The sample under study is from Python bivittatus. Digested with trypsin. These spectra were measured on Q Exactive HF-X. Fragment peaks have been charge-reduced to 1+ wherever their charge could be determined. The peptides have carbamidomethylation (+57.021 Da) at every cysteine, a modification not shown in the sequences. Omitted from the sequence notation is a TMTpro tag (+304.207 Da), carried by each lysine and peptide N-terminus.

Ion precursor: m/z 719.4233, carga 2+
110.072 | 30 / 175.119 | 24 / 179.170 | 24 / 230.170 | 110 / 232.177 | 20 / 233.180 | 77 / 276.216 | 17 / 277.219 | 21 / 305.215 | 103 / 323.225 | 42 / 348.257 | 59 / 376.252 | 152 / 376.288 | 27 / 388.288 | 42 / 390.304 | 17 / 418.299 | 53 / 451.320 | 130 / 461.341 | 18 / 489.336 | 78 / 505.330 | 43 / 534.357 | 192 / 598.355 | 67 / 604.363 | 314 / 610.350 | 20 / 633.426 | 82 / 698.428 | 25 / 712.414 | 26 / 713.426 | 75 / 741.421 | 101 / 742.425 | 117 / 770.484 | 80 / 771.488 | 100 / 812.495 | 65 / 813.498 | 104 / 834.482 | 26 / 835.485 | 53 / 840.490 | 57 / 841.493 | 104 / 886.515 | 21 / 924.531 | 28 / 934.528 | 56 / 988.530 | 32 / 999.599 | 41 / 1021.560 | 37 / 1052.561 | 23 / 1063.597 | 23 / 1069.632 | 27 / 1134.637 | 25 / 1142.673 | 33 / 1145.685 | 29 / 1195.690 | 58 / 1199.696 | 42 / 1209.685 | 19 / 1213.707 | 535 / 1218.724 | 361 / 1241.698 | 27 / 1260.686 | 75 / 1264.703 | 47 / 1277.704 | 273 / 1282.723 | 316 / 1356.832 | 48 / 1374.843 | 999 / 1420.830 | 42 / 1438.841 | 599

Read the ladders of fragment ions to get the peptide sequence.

The precursor at m/z 719.4233 with charge 2+ has a neutral mass of 1436.832 Da.

Stepping through the y ions from the C-terminus, beginning from water plus a proton (19.018):
y1 451.320: +432.302 = K(+304.21)
y2 598.355: +147.035 = M(+15.99)
y4 834.482: +236.127 = a gap (could be H + V, in either order)
Spacing between the final y ion and MH+: 603.36 = a gap (could be L/I + W, after taking off the terminal +304.21, in either order)

Starting from a proton (1.007), the b series reads from the N-terminus:
b1 376.252: +375.245 = A with the terminal +304.21
b2 489.336: +113.084 = L/I
b3 604.363: +115.027 = D
b4 741.421: +137.058 = H
b5 840.490: +99.069 = V
Between the last b ion and the whole peptide (MH+ - H2O): 579.34 = a gap (could be K(+304.21) + M(+15.99), in either order)

We match the spectrum to ALDHVM[Oxidation]K, calculated mass 1436.831 Da. Caveat: nothing in these steps tells L from I.

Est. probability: 99%
Matched peaks:
451.320 y1
598.355 y2
834.482 y4
376.252 b1
489.336 b2
604.363 b3
741.421 b4
840.490 b5
534.357 y2-CH4SO
633.426 y3-CH4SO
770.484 y4-CH4SO
348.257 a1
461.341 a2
713.426 a4
812.495 a5
110.072 imm(H)
305.215 cleaved tag